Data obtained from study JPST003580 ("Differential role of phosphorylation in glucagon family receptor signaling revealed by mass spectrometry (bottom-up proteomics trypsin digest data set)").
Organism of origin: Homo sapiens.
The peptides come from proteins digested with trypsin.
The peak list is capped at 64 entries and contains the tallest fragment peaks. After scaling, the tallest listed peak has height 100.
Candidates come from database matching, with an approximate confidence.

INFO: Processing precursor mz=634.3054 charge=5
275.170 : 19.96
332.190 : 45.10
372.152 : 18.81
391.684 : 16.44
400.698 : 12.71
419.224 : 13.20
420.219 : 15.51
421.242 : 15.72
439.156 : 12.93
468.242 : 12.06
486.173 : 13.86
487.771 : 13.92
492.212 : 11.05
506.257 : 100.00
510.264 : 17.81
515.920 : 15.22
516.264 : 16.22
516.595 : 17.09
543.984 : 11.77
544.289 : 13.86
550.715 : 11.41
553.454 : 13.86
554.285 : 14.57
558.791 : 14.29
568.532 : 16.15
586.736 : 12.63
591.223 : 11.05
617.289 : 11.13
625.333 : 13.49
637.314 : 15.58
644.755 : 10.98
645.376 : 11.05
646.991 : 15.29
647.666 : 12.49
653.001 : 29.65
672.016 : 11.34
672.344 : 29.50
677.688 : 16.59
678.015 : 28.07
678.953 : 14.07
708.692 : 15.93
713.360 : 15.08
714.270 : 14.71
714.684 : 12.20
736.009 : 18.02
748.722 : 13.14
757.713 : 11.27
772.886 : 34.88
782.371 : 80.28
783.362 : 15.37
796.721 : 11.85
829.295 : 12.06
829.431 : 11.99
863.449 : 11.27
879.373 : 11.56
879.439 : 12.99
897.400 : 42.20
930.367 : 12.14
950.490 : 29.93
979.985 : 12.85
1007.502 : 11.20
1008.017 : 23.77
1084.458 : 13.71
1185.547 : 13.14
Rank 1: MRLEKEIETYHNLLEGGQEDFESSGAGK
Confidence: probable
Modified residues: none
Chemical formula: C135H211N37O49S
Calculated mass: 3166.4877 Da
Precursor error: +0.9 ppm
Backbone bonds with an ion: 12 of 27
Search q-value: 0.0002
Protein's organism: Homo sapiens
Precursor neutral mass: 3166.491 Da
Order not shown by the fragments: M1-N12, L14-E15, F21-E22, A26-K28
Fragment assignments:
275.170 : 19.96 y3
332.190 : 45.10 y4
372.152 : 18.81 int. EGGQ
391.684 : 16.44 y8²⁺
400.698 : 12.71 n/a
419.224 : 13.20 y5
420.219 : 15.51 n/a
421.242 : 15.72 n/a
439.156 : 12.93 n/a
468.242 : 12.06 n/a
486.173 : 13.86 n/a
487.771 : 13.92 n/a
492.212 : 11.05 n/a
506.257 : 100.00 y6
510.264 : 17.81 n/a
515.920 : 15.22 n/a
516.264 : 16.22 n/a
516.595 : 17.09 n/a
543.984 : 11.77 n/a
544.289 : 13.86 n/a
550.715 : 11.41 n/a
553.454 : 13.86 n/a
554.285 : 14.57 n/a
558.791 : 14.29 n/a
568.532 : 16.15 n/a
586.736 : 12.63 n/a
591.223 : 11.05 n/a
617.289 : 11.13 y7-H2O
625.333 : 13.49 n/a
637.314 : 15.58 n/a
644.755 : 10.98 n/a
645.376 : 11.05 n/a
646.991 : 15.29 n/a
647.666 : 12.49 n/a
653.001 : 29.65 b16³⁺
672.016 : 11.34 b17³⁺
672.344 : 29.50 n/a
677.688 : 16.59 n/a
678.015 : 28.07 n/a
678.953 : 14.07 n/a
708.692 : 15.93 n/a
713.360 : 15.08 n/a
714.270 : 14.71 n/a
714.684 : 12.20 b18³⁺
736.009 : 18.02 n/a
748.722 : 13.14 n/a
757.713 : 11.27 b19³⁺
772.886 : 34.88 b12²⁺
782.371 : 80.28 y8
783.362 : 15.37 n/a
796.721 : 11.85 n/a
829.295 : 12.06 n/a
829.431 : 11.99 b13²⁺
863.449 : 11.27 n/a
879.373 : 11.56 y9-H2O
879.439 : 12.99 n/a
897.400 : 42.20 y9
930.367 : 12.14 n/a
950.490 : 29.93 b15²⁺
979.985 : 12.85 n/a
1007.502 : 11.20 b17²⁺
1008.017 : 23.77 n/a
1084.458 : 13.71 n/a
1185.547 : 13.14 n/a